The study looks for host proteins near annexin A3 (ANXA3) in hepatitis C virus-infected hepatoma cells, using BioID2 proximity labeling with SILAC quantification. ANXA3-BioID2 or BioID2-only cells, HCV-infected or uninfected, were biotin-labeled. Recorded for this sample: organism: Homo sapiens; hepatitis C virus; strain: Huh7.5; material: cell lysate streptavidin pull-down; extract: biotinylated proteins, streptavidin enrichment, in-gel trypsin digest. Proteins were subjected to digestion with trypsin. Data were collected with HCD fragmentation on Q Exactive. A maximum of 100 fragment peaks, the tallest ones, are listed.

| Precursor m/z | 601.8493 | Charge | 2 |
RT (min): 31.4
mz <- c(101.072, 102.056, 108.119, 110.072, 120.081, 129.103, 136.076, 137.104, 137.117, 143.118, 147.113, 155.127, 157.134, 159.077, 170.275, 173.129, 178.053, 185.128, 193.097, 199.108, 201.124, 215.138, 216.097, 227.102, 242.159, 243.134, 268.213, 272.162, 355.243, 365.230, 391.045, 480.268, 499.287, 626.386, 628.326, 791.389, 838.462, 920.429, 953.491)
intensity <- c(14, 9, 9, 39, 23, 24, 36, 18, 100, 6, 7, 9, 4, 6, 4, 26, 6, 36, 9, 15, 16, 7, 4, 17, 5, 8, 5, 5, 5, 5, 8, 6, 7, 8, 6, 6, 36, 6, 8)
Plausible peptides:
- K[Label:13C(6)15N(2)]IDPDQTVIR[Label:13C(6)15N(4)] [70%]
Measured neutral mass: 1201.684 Da
Annotated peaks: 101.07 [immonium Q], 185.13 [y1], 365.23 [b3], 626.39 [y5], 838.46 [y7], 953.49 [y8]